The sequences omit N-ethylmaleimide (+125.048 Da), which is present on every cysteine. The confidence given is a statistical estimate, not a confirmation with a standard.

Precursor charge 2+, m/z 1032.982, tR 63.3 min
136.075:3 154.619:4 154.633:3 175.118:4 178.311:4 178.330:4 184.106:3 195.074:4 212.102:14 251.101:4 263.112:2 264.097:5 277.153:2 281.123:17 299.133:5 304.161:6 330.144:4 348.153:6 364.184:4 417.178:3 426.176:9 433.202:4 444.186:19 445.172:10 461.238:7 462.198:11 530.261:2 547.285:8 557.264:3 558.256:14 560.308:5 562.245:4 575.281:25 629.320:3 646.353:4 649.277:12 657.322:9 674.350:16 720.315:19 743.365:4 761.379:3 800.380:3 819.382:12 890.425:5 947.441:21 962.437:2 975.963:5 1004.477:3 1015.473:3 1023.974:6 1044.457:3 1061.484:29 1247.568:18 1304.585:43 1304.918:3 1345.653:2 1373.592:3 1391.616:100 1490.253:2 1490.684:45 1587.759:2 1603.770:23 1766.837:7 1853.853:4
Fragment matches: y1+ at 175.118; y2+ at 304.161; y3+ at 433.202; y4+ at 562.245; y5+ at 649.277; y6+ at 720.315; y7+ at 819.382; y8+ at 890.425; y9+ at 947.441; y10+ at 1061.484; y11+ at 1247.568; y12+ at 1304.585; y13+ at 1391.616; y14+ at 1490.684; y15+ at 1603.770; y16+ at 1766.837; y17+ at 1853.853; y18++ at 975.963; b2+ at 212.102; b3+ at 299.133; b4+ at 462.198; b5+ at 575.281; b6+ at 674.350; b7+ at 761.379; b9+ at 1004.477; b13+ at 1345.653; y10-NH3+ at 1044.457; b2-NH3+ at 195.074; b3-H2O+ at 281.123; b4-H2O+ at 444.186; b4-NH3+ at 445.172; b5-NH3+ at 558.256; b6-NH3+ at 657.322; b7-H2O+ at 743.365; a2+ at 184.106; a5+ at 547.285; a6+ at 646.353; prec-H2O++ at 1023.974; int SY at 251.101; int YL at 277.153; int PSY-H2O at 330.144; int PSY at 348.153; int SYL at 364.184; int PSYL at 461.238; int PSYLV at 560.308; Imm-Y at 136.075
Putative peptide: NPSYLVSGWNGAVASEEER
Probability correct: 99%
Theoretical neutral mass: 2063.9548 Da
Share of listed intensity explained: 90%
Cleavages seen: 18 of 18
Measured neutral mass: 2063.949 Da
Stretches of unproven order: none

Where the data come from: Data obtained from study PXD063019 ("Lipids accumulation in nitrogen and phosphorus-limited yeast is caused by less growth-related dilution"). Organisms in this study: Yarrowia lipolytica and Rhodotorula toruloides. The sample: strain: IFO0880; material: cells; method: label-free data-dependent acquisition, Orbitrap Fusion Lumos. The proteins underwent trypsin digestion. The peptide ions were fragmented by HCD.